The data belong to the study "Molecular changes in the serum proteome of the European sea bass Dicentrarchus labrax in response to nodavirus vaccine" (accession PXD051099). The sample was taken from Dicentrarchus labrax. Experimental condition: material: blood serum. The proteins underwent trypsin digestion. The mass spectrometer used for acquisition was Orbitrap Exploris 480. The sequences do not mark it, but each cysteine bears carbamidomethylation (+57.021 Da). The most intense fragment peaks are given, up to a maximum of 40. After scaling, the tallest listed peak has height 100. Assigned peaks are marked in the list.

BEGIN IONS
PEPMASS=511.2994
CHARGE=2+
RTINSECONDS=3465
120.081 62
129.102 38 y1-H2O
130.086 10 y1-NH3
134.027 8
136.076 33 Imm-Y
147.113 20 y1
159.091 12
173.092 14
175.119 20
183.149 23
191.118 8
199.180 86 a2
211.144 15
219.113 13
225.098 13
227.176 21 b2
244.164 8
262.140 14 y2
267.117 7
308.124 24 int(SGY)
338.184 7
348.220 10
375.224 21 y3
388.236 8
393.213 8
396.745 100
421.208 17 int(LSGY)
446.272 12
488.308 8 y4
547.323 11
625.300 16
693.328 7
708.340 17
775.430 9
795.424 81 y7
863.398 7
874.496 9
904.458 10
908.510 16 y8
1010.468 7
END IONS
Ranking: {"LLSGYILDK": 0.99}
Elemental formula: C48H80N10O14; Calculated monoisotopic mass: 1020.5855 Da; Matched intensity: 47%; Cleavages seen: 6 of 8; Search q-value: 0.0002; Source protein: Alpha-2-macroglobulin (LOC127362918, A0A8P4G962); Residues: 1414-1422; Protein's organism: Dicentrarchus labrax; Measured neutral mass: 1020.584 Da